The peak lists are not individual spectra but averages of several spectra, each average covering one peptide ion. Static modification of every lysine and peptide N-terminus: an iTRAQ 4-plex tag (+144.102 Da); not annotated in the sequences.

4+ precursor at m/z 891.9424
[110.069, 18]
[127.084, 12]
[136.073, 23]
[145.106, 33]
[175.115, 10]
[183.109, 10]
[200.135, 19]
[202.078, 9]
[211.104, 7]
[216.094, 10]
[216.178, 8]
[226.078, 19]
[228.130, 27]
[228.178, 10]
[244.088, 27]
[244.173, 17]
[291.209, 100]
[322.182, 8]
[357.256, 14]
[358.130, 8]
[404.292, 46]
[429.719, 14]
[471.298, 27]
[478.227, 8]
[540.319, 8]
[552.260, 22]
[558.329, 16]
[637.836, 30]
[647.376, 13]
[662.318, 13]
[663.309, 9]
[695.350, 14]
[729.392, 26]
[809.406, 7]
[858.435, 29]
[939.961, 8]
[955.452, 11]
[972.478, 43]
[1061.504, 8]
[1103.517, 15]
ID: VLNSGNENMINLNENFLDDNRDLENELK (prob. 0.99)
Formula: C144[13C]6H242N42[15N]2O54S
Calculated monoisotopic mass: 3563.7406 Da
Share of listed intensity explained: 78%
Bond coverage: 16 of 27
Residues whose order the peaks leave open: G5-N6, I10-L12, N13-E14, N15-F16, L17-D18, N20-E24, N25-E26
Peaks accounted for: y1 = 291.209, y2 = 404.292, y4 = 647.376, y9++ = 637.836, y10++ = 695.350, y12++ = 809.406, y14++ = 939.961, y16++ = 1061.504, b1 = 244.173, b2 = 357.256, b3 = 471.298, b4 = 558.329, b6 = 729.392, b7 = 858.435, b8 = 972.478, b9 = 1103.517, b4-H2O = 540.319, b8-NH3 = 955.452, a1 = 216.178, LN-CO internal = 200.135, NS internal = 202.078, NE-CO internal = 216.094, NE-H2O internal = 226.078, LN internal = 228.130, NE internal = 244.088, NEN internal = 358.130, cleaved tag = 145.106

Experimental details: This sample is of Plasmodium falciparum origin. Acquired with HCD fragmentation.